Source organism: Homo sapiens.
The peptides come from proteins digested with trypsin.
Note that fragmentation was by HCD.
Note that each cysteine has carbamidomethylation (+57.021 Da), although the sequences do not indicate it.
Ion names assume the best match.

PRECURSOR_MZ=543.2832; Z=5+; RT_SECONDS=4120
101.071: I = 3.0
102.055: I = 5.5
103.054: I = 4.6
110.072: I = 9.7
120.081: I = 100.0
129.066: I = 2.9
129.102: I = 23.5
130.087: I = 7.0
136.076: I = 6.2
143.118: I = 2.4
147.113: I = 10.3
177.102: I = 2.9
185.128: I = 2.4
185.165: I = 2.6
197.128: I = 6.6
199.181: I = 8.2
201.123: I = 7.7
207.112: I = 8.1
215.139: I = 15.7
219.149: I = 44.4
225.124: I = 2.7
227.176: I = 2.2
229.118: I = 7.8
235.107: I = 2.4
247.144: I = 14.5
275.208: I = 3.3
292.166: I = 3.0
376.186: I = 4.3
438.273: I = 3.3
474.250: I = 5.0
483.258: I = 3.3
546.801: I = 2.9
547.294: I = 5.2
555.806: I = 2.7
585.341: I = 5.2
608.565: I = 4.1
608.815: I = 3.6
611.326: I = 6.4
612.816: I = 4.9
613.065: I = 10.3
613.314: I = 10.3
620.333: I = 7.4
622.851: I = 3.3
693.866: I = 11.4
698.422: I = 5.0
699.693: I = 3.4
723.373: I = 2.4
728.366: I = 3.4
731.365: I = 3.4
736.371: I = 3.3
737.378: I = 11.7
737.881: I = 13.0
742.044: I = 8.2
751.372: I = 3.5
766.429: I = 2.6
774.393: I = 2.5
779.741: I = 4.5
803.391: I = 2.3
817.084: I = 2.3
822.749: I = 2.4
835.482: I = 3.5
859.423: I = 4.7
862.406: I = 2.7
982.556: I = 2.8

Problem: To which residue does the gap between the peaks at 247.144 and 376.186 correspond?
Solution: It works out to 129.042, which fits glutamate (E) (residue mass 129.043).

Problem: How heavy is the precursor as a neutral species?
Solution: Multiplying (m/z − 1.00728) by 5 gives a neutral mass of 2711.380 Da.

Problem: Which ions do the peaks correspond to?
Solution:
y1 +K	147.11
y2 +K	275.21
y3 +Y	438.27
y4 +F	585.34
y5 +L	698.42
y6 +H	835.48
y7 +F	982.56
y8++ +Q	555.81
y10++ +FE	693.87
y18+++	742.04
y19+++ +I	779.74
y20+++ +E	822.75
b2 +FV	247.14
b3 +E	376.19
b13++	737.38
y1-H2O	129.10
y1-NH3	130.09
y8-NH3++	547.29
b7-H2O	736.37
b11-H2O++	611.33
b13-H2O++	728.37
a2	219.15
int. GA	129.07
int. LS	201.12
int. SF-CO	207.11
int. VE	229.12
int. SF	235.11
int. YK	292.17
immonium Q	101.07
immonium E	102.06
immonium H	110.07
immonium F	120.08
immonium Y	136.08
b13++ 13C	737.88

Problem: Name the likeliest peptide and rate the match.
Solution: FVEIGAHKDELSFEQFHLFYKK
ID confidence: near certain

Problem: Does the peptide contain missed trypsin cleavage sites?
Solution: Missed sites: 2, after K8 and K21.

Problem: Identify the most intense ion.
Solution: m/z 120.081 = immonium F; the immonium ion of phenylalanine.

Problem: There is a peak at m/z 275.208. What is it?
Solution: m/z 275.208 is due to y2, that is, the last 2 residues (KK), charge 1+.